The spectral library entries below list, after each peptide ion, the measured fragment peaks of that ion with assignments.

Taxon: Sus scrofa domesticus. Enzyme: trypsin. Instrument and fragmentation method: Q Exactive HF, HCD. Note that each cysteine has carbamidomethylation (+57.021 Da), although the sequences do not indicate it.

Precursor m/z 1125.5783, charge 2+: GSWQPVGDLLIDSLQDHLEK
ion 159.0920: 95 (imm W)
ion 169.1338: 15 (int(PV-CO))
ion 187.0876: 15
ion 197.1293: 9 (int(PV))
ion 204.1137: 23
ion 251.1499: 7 (int(HL))
ion 254.1504: 9 (int(PVG))
ion 258.1454: 8 (y2-H2O+)
ion 274.1190: 8 (int(SW))
ion 286.1428: 8 (int(GDL))
ion 295.1195: 8
ion 298.1189: 42
ion 313.1302: 72 (b3-H2O+)
ion 315.1457: 62 (int(WQ))
ion 330.1578: 10
ion 331.1395: 20 (b3+)
ion 348.1669: 29
ion 369.1777: 38 (int(PVGD))
ion 389.2412: 9 (y3+)
ion 399.2231: 6 (int(GDLL))
ion 441.1898: 21 (b4-H2O+)
ion 454.2670: 9
ion 459.1992: 12 (b4+)
ion 480.2099: 16
ion 482.2632: 14 (int(PVGDL))
ion 526.3007: 42 (y4+)
ion 527.3108: 8
ion 567.3537: 12
ion 593.2982: 10
ion 595.3481: 21 (int(PVGDLL))
ion 641.3294: 19 (y5+)
ion 655.3238: 7 (b6+)
ion 708.4285: 9
ion 752.3580: 8 (y6-NH3+)
ion 769.3874: 16 (y6+)
ion 809.3770: 11
ion 823.4509: 13
ion 882.4763: 9 (y7+)
ion 896.4797: 31 (y16++)
ion 922.4570: 8
ion 923.4555: 8
ion 938.4263: 6
ion 951.5008: 16 (y8-H2O+)
ion 969.5004: 52 (y8+)
ion 1035.5492: 8
ion 1051.5096: 8
ion 1067.5128: 6 (y9-NH3+)
ion 1084.5294: 58 (y9+)
ion 1179.5975: 10 (y10-H2O+)
ion 1197.6157: 50 (y10+)
ion 1207.6008: 8
ion 1266.6666: 10
ion 1310.6978: 38 (y11+)
ion 1403.7286: 10
ion 1405.7522: 6
ion 1423.7797: 29 (y12+)
ion 1450.7307: 6
ion 1516.8026: 14
ion 1538.8082: 10 (y13+)
ion 1595.8340: 50 (y14+)
ion 1645.8510: 12
ion 1694.9060: 15 (y15+)
ion 1773.9327: 15 (y16-H2O+)
ion 1791.9521: 100 (y16+)
Confidence: confident

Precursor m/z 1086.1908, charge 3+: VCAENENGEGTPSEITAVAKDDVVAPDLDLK
ion 232.0766: 8 (int(CA))
ion 232.1115: 10 (a2+)
ion 240.1348: 19
ion 243.0801: 10
ion 244.0930: 11 (int(EN))
ion 260.1070: 38 (b2+)
ion 260.1974: 30 (y2+)
ion 314.1356: 12 (int(PSE))
ion 315.1315: 7 (int(AEN))
ion 331.1436: 24 (b3+)
ion 361.1181: 23 (int(CAE))
ion 375.2237: 14 (y3+)
ion 427.2207: 13 (int(PSEI))
ion 441.1995: 34 (int(PDLD))
ion 460.1887: 13 (b4+)
ion 475.1598: 7 (int(CAEN))
ion 488.3101: 28 (y4+)
ion 510.2574: 9
ion 512.2366: 13
ion 529.1979: 7
ion 554.2849: 9 (int(PDLDL))
ion 557.2054: 14 (b5-NH3+)
ion 574.2319: 7 (b5+)
ion 599.3021: 8 (int(PSEITA))
ion 604.2016: 11
ion 628.3316: 11
ion 658.2585: 7
ion 682.3828: 7 (y6-H2O+)
ion 686.2454: 10 (b6-NH3+)
ion 698.3719: 12
ion 699.3714: 14
ion 700.3878: 100 (y6+)
ion 703.2732: 13 (b6+)
ion 733.3826: 7
ion 769.4135: 7
ion 771.4271: 62 (y7+)
ion 798.4426: 8
ion 835.4547: 8 (y16++)
ion 870.4929: 28 (y8+)
ion 969.5649: 16 (y9+)
ion 1048.5641: 58 (y20++)
ion 1061.4971: 7
ion 1099.0864: 8 (y21++)
ion 1127.5985: 39 (y22++)
ion 1144.4281: 7 (b11-NH3+)
ion 1192.6108: 10
ion 1199.6146: 29 (y11+)
ion 1220.6295: 20 (y24++)
ion 1222.1174: 7
ion 1277.6541: 15 (y25++)
ion 1325.6881: 11
ion 1327.7130: 26 (y12+)
ion 1396.7383: 13
ion 1398.7518: 48 (y13+)
ion 1399.7367: 41
ion 1472.7618: 7
ion 1497.8168: 17 (y14+)
ion 1499.7712: 11
ion 1568.8475: 13 (y15+)
ion 1569.8706: 8
ion 1669.9033: 23 (y16+)
ion 1782.9941: 8 (y17+)
ion 2096.1248: 11 (y20+)
ion 2097.0972: 12
Confidence: confident

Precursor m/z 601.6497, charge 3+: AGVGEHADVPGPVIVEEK
ion 127.0869: 9 (int(PG-CO))
ion 129.1026: 15 (y1-H2O+)
ion 130.0861: 6 (y1-NH3+)
ion 147.1128: 14 (y1+)
ion 155.0817: 20 (int(PG))
ion 169.1338: 31 (int(VP-CO))
ion 185.1649: 7 (int(VI-CO))
ion 197.1286: 25 (int(VP))
ion 201.1235: 6 (int(VE-CO))
ion 209.1036: 5 (int(HA))
ion 213.1602: 8 (int(VI))
ion 229.1174: 7 (int(VE))
ion 246.1557: 6
ion 254.1493: 7 (int(VPG))
ion 258.1450: 25 (y2-H2O+)
ion 276.1556: 26 (y2+)
ion 306.1195: 7 (int(GEH-H2O))
ion 310.2122: 12 (int(PVI))
ion 323.2081: 19
ion 324.1302: 19 (int(GEH))
ion 342.2043: 5 (int(IVE))
ion 351.2025: 18 (int(VPGP))
ion 369.1690: 9
ion 387.1879: 25 (y3-H2O+)
ion 404.7019: 14
ion 405.1987: 24 (y3+)
ion 407.2401: 38 (y7++)
ion 414.2375: 8
ion 417.6924: 6
ion 423.1982: 8 (int(VGEH))
ion 436.2939: 7
ion 446.2029: 6
ion 464.2882: 15 (int(PGPVI))
ion 484.2768: 35 (y9++)
ion 504.2672: 42 (y4+)
ion 509.7551: 9
ion 510.1947: 23
ion 523.2655: 9 (a6+)
ion 538.3253: 6 (int(PVIVE))
ion 551.2563: 21 (b6+)
ion 563.3550: 9 (int(PGPVIV))
ion 581.2683: 8
ion 594.3041: 6 (a7+)
ion 609.2626: 19
ion 617.3511: 68 (y5+)
ion 622.2954: 14 (b7+)
ion 666.2798: 9
ion 708.3325: 6
ion 716.4200: 26 (y6+)
ion 719.3121: 10 (b8-H2O+)
ion 735.3791: 6
ion 737.3210: 100 (b8+)
ion 747.3442: 5
ion 749.3642: 8
ion 765.3533: 13
ion 790.3806: 6
ion 808.3950: 31 (a9+)
ion 813.4710: 42 (y7+)
ion 818.3786: 14 (b9-H2O+)
ion 836.3890: 95 (b9+)
ion 870.4934: 58 (y8+)
ion 967.5453: 34 (y9+)
ion 990.4656: 28 (b11+)
ion 1018.5092: 7
Confidence: confident

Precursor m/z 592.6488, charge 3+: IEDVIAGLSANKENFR
ion 129.1019: 9
ion 143.1176: 8
ion 157.1327: 5 (int(IA-CO))
ion 175.1192: 18 (y1+)
ion 185.1283: 7 (int(IA))
ion 185.1647: 7 (int(VI-CO))
ion 187.1081: 21 (int(DV-CO))
ion 190.0653: 10
ion 197.1291: 6
ion 213.1598: 6 (int(VI))
ion 215.1039: 27 (int(DV))
ion 215.1391: 66 (a2+)
ion 227.0658: 6 (int(ED-H2O))
ion 239.0954: 14
ion 241.1004: 5
ion 242.1500: 18 (int(IAG))
ion 243.1335: 34 (b2+)
ion 245.0768: 25 (int(ED))
ion 258.1269: 7
ion 285.0107: 22
ion 298.1409: 7
ion 299.0618: 11
ion 303.1491: 18
ion 326.1359: 5 (int(EDV-H2O))
ion 328.1880: 16 (int(DVI))
ion 329.1835: 5 (int(AGLS))
ion 343.1620: 7
ion 344.1454: 24 (int(EDV))
ion 355.0698: 58
ion 358.1609: 42 (b3+)
ion 411.2241: 6
ion 418.9978: 7
ion 429.2367: 10 (a4+)
ion 436.2303: 14 (y3+)
ion 456.2480: 8
ion 457.2327: 10 (b4+)
ion 483.2445: 15 (y8++)
ion 539.7852: 7 (y9++)
ion 548.3211: 15
ion 559.2917: 5 (y10-H2O++)
ion 565.2730: 18 (y4+)
ion 568.2963: 32 (y10++)
ion 603.8152: 55 (y11++)
ion 658.3330: 7
ion 660.3590: 37 (y12++)
ion 666.8403: 100
ion 693.3676: 18 (y5+)
ion 709.8952: 7 (y13++)
ion 724.3516: 21
ion 767.4034: 21 (y14++)
ion 780.8950: 6
ion 785.3585: 6
ion 807.4124: 26 (y6+)
ion 831.9253: 7 (y15++)
ion 832.4232: 10 (y15++ 13C)
ion 878.4501: 29 (y7+)
ion 948.4578: 7 (y8-NH3+)
ion 965.4814: 70 (y8+)
ion 1078.5668: 14 (y9+)
ion 1118.5585: 6 (y10-NH3+)
ion 1135.5874: 58 (y10+)
ion 1189.6067: 5 (y11-NH3+)
ion 1206.6237: 64 (y11+)
ion 1319.7148: 9 (y12+)
Confidence: confident

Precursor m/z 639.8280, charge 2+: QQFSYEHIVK
ion 101.0715: 24 (a1+)
ion 110.0717: 73 (imm H)
ion 120.0810: 100 (imm F)
ion 128.0820: 19
ion 129.0660: 44
ion 129.1024: 34 (y1-H2O+)
ion 130.0864: 27 (y1-NH3+)
ion 133.0432: 12
ion 136.0760: 13 (imm Y)
ion 146.0925: 32
ion 147.1129: 51 (y1+)
ion 178.0643: 11
ion 195.0766: 9
ion 207.1126: 16 (int(FS-CO))
ion 211.1188: 16
ion 212.1033: 15
ion 223.0723: 8
ion 223.1554: 11 (int(HI-CO))
ion 235.1080: 8 (int(FS))
ion 239.1138: 30 (b2-H2O+)
ion 240.0978: 60 (b2-NH3+)
ion 244.1660: 8
ion 246.1811: 37 (y2+)
ion 249.0967: 6 (int(EH-H2O))
ion 251.1504: 16 (int(HI))
ion 257.1242: 17 (b2+)
ion 267.1088: 14 (int(EH))
ion 301.1873: 10
ion 342.1454: 7
ion 350.2177: 5 (int(HIV))
ion 359.2646: 15 (y3+)
ion 380.1933: 10 (int(EHI))
ion 386.1833: 6 (b3-H2O+)
ion 387.1654: 12 (b3-NH3+)
ion 430.1714: 12 (int(YEH))
ion 437.6946: 6
ion 438.2425: 6
ion 443.1775: 6
ion 451.6930: 65 (b7-H2O++)
ion 456.1866: 10
ion 474.1984: 6 (b4-NH3+)
ion 496.3252: 22 (y4+)
ion 508.2358: 18 (b8-H2O++)
ion 517.2042: 17 (int(SYEH))
ion 543.2574: 7 (int(YEHI))
ion 602.2945: 6
ion 622.3082: 6
ion 622.7981: 8
ion 625.3657: 16 (y5+)
ion 630.2869: 17
ion 630.8212: 24 (parent-H2O++)
ion 631.3194: 28 (parent-NH3++)
ion 636.2740: 10 (b5-H2O+)
ion 664.2716: 19
ion 729.3555: 9
ion 765.3197: 29 (b6-H2O+)
ion 777.3546: 19
ion 788.4299: 23 (y6+)
ion 875.4705: 28 (y7+)
ion 876.4593: 15
ion 902.3786: 16 (b7-H2O+)
ion 903.3711: 16 (b7-NH3+)
ion 1016.4582: 7
ion 1022.5307: 25 (y8+)
Confidence: confident